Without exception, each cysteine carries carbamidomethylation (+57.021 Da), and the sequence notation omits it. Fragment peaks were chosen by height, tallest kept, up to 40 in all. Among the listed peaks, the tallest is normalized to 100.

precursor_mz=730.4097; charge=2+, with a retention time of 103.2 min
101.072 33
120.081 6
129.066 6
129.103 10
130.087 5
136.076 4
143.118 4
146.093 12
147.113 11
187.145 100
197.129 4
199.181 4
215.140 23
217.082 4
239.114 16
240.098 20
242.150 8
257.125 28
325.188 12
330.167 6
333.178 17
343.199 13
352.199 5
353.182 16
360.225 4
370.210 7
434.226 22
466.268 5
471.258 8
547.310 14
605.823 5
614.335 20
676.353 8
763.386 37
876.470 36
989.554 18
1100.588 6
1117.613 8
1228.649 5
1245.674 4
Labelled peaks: 187.15 = a_2; 763.39 = y_7; 876.47 = y_8; 101.07 = imm Q; 257.13 = int(QQ); 215.14 = b_2; 434.23 = y_4; 614.34 = y_11-H2O 2+; 989.55 = y_9; 333.18 = y_3; 547.31 = y_5; 343.20 = b_3; 325.19 = b_3-H2O; 147.11 = y_1; 129.10 = y_1-H2O; 471.26 = b_4; 676.35 = y_6; 1117.61 = y_10; 242.15 = int(IQ); 370.21 = int(IQQ); 330.17 = y_6-NH3 2+; 1100.59 = y_10-NH3; 1228.65 = y_11-NH3; 130.09 = y_1-NH3; 1245.67 = y_11; 197.13 = b_2-H2O; 217.08 = int(SE)
Sequences that fit:
- TIQQIISELTGEK (prob. 0.80)
- TIQQIISEITGEK (prob. 0.15)
Precursor neutral mass: 1458.805 Da

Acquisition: The study's record names Candidatus Kuenenia stuttgartensis and Candidatus Brocadia sapporoensis. Sample conditions: material: enrichment culture biomass. Peptides were generated by digestion with trypsin. How were the spectra acquired? On Q Exactive, using HCD.